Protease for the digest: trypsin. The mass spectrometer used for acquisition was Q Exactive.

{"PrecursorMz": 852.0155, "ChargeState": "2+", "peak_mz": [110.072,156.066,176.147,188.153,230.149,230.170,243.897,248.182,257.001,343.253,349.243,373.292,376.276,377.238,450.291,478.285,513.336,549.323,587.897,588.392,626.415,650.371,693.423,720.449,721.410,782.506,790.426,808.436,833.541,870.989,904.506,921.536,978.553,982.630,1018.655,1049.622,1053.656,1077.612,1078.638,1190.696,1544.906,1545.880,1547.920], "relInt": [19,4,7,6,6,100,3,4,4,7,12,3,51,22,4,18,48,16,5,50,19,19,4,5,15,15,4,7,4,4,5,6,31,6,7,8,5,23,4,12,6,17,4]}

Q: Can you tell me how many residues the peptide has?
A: Length: 12 residues.

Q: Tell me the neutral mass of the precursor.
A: Subtract 1.00728 from the m/z and multiply the result by 2: 1702.016 Da.

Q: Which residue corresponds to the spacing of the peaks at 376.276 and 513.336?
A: Observed 137.060, residue mass 137.059, matched to histidine (H).

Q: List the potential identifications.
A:
* [TMT6plex]-FTATASLGVIHK[TMT6plex] (prob. 99%)

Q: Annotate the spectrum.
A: 110.072 (H immonium), 230.170 (intact tag), 349.243 (a1), 376.276 (y1), 377.238 (b1), 450.291 (a2), 478.285 (b2), 513.336 (y2), 549.323 (b3), 626.415 (y3), 650.371 (b4), 721.410 (b5), 782.506 (y5), 790.426 (b6-18), 808.436 (b6), 921.536 (b7), 978.553 (b8), 982.630 (y7), 1049.622 (a9), 1053.656 (y8), 1077.612 (b9), 1190.696 (b10)

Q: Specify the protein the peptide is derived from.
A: 26S proteasome non-ATPase regulatory subunit 1 (PSMD1, Q99460), residues 402 to 413.

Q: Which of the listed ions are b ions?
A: b1, b2, b3, b4, b5, b6, b7, b8, b9 and b10.